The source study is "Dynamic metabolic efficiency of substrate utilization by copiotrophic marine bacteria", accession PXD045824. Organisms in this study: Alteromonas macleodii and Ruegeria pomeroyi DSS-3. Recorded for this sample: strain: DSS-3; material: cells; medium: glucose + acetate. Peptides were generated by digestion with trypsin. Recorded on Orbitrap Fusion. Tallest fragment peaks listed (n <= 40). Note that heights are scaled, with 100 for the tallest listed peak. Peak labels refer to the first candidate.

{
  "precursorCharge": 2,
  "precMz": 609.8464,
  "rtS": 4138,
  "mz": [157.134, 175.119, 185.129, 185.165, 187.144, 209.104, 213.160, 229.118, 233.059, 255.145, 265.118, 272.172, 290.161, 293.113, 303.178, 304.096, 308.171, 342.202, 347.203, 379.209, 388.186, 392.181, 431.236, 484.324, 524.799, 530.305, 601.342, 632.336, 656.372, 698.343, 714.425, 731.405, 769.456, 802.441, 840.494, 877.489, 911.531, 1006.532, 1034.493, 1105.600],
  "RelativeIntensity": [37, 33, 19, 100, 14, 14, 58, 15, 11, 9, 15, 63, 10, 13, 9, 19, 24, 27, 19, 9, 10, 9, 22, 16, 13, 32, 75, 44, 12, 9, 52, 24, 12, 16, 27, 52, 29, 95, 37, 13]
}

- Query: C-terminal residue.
  R (arginine).

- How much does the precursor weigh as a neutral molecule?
  The expression (m/z − 1.00728) × 2 evaluates to 1217.678 Da.

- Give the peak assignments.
  precursor-NH3++	601.34
y2	272.17
y1	175.12
y9	911.53
y8	840.49
b3	308.17
y4	484.32
y10++	524.80
y6	656.37
y7	769.46
b3-H2O	290.16
y2-NH3	255.15
b4	379.21

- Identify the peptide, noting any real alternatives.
  AVHAALGDIVPR
Probability: 90%
Further peaks fit a co-eluting peptide: IVEYLAVQQR (2+), giving b2 213.16, y2 303.18, b3 342.20, y3 431.24, y4 530.31, y6 714.43, y7 877.49, y8 1006.53, y9 1105.60